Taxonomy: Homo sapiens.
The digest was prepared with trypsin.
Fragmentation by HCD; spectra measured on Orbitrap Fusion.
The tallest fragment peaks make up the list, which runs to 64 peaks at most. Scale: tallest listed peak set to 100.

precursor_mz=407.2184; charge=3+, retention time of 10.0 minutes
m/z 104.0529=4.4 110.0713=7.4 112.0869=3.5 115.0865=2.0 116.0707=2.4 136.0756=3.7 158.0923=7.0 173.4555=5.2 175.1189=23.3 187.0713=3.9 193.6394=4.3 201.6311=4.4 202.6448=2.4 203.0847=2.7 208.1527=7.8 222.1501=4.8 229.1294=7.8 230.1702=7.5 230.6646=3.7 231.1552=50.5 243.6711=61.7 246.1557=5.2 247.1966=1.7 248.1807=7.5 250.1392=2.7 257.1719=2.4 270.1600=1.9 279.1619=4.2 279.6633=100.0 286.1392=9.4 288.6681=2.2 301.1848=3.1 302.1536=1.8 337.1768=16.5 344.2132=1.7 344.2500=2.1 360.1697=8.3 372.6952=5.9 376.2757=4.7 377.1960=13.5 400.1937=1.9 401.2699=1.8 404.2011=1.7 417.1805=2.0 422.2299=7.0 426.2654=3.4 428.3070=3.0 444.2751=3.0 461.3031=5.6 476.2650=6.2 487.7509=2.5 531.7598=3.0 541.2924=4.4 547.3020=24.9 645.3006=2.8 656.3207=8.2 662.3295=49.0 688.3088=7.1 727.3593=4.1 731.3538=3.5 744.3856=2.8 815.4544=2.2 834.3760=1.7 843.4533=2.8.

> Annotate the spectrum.
175.1189 y1 +R | 246.1557 y2 +A | 377.1960 y3 +M | 476.2650 y4 +V | 547.3020 y5 +A | 662.3295 y6 +D | 834.3760 y8 +GN(+0.98) | 193.6394 b1++ +(+229.16)-R | 222.1501 b2++ +G | 279.6633 b3++ +N(+0.98) | 337.1768 b4++ +D | 744.3856 b5 +A | 372.6952 b5++ | 843.4533 b6 +V | 422.2299 b6++ | 487.7509 b7++ +M | 158.0923 y1-NH3 | 229.1294 y2-NH3 | 360.1697 y3-NH3 | 645.3006 y6-NH3 | 426.2654 b2-NH3 | 541.2924 b3-NH3 | 656.3207 b4-NH3 | 727.3593 b5-NH3 | 815.4544 a6 | 187.0713 internal DA | 203.0847 internal MA | 286.1392 internal DAV | 302.1536 internal AVM | 417.1805 internal DAVM | 104.0529 imm. M | 112.0869 imm. R-NH3 | 230.1702 intact tag

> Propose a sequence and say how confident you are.
(+229.16)-RGN(+0.98)DAVMAR, 99%